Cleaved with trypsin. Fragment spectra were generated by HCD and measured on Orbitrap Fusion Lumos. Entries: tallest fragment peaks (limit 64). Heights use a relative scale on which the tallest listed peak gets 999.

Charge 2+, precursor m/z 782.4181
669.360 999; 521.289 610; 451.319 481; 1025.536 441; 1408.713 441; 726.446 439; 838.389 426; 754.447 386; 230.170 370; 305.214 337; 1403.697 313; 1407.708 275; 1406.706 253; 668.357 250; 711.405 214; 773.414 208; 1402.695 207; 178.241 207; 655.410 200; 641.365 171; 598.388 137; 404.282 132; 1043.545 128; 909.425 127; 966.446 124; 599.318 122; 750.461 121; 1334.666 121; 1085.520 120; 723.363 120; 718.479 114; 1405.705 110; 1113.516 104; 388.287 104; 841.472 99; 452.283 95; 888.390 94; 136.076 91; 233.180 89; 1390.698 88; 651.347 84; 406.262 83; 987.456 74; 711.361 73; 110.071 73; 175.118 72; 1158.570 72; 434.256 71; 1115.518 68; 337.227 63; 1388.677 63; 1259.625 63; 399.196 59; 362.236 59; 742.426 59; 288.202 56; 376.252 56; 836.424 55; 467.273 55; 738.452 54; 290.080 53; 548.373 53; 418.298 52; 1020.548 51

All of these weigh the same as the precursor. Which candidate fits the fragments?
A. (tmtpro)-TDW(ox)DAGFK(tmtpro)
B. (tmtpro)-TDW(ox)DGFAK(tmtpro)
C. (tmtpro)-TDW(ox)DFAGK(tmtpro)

The answer is A. Matches among the b and y ions: 14 for A, 10 for B and 10 for C.

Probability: 90%
Annotation:
intact tag 305.214
b1 406.262
y1 451.319
b2 521.289
y2 598.388
y3 655.410
b3 723.363
y4 726.446
parent-H2O++ 773.414
b4 838.389
y5 841.472
b5 909.425
b6 966.446
y6-H2O 1025.536
y6 1043.545
a7 1085.520
b7 1113.516
y7 1158.570